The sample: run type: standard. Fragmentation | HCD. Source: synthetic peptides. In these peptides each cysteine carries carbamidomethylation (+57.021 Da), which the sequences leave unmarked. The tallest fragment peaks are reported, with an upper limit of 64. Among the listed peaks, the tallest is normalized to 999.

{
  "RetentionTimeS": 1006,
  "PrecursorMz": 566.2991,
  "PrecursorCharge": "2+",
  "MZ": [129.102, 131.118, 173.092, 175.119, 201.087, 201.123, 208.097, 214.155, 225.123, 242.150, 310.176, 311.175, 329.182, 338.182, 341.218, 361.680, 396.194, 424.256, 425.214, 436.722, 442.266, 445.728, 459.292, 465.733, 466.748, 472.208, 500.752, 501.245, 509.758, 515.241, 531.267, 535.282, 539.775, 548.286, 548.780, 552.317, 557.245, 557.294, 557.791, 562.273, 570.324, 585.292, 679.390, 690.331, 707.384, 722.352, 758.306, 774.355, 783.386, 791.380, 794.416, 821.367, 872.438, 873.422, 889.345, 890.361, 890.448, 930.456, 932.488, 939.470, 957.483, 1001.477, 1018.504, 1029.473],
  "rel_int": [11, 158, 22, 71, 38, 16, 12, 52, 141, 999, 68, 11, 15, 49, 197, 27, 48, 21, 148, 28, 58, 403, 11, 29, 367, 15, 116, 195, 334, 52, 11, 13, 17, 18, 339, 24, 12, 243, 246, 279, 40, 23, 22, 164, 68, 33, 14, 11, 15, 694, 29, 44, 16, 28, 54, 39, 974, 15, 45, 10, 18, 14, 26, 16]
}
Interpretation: LQVTQHSYR (0.99)
Formula: C49H78N16O15
Theoretical neutral mass: 1130.5833 Da
Share of listed intensity explained: 79%
Bonds covered: 8 of 8
Labelled peaks: 175.119 [y1], 338.182 [y2], 425.214 [y3], 562.273 [y4], 690.331 [y5], 791.380 [y6], 396.194 [y6²⁺], 890.448 [y7], 445.728 [y7²⁺], 1018.504 [y8], 509.758 [y8²⁺], 242.150 [b2], 341.218 [b3], 442.266 [b4], 570.324 [b5], 707.384 [b6], 794.416 [b7], 957.483 [b8], 774.355 [y6-NH3], 872.438 [y7-H2O], 873.422 [y7-NH3], 436.722 [y7-H2O²⁺], 1001.477 [y8-NH3], 500.752 [y8-H2O²⁺], 501.245 [y8-NH3²⁺], 225.123 [b2-NH3], 424.256 [b4-H2O], 552.317 [b5-H2O], 939.470 [b8-H2O], 214.155 [a2], 679.390 [a6], 557.294 [precursor-H2O²⁺], 557.791 [precursor-NH3²⁺], 201.123 [internal VT], 329.182 [internal QVT]